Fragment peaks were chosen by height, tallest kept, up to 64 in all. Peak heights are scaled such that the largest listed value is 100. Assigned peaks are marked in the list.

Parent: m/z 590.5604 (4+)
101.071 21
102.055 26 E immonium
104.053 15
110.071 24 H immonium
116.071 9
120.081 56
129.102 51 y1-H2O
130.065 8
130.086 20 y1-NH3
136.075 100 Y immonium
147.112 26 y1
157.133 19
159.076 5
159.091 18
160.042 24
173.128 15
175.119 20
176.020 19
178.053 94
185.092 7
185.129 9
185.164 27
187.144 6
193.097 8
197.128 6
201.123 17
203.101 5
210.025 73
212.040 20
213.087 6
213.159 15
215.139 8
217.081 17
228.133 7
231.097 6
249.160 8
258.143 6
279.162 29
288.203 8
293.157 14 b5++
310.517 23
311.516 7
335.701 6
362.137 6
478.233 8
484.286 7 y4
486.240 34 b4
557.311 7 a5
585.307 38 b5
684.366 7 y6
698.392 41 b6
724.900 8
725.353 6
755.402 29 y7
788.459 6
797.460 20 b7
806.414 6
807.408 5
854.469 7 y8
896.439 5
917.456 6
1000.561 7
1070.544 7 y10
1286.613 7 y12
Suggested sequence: TRNNVLVLYSESEVAAESHLK - confident
Formula: C102H167N29O35 | Calculated monoisotopic mass: 2358.2179 Da | Error: -2.3 ppm | Backbone bonds with an ion: 11 of 20 | Source protein: Protein disulfide-isomerase A5 (Pdia5, Q921X9) | Stretches of unproven order: T1-N4, L8-Y9, S10-E11, S12-E13, A16-E17, S18-L20

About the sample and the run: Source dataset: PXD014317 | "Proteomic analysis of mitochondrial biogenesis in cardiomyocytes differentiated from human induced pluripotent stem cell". The study's record names Homo sapiens and Mus musculus. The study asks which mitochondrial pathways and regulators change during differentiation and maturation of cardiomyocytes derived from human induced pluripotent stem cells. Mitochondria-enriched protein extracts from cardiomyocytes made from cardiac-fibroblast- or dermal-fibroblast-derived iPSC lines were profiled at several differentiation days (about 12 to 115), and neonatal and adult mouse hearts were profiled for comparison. Conditions of this sample: material: heart; time: neonatal (postnatal day 1); extract: mitochondria-enriched protein extract. The sample was digested using trypsin. For these measurements the instrument was Q Exactive.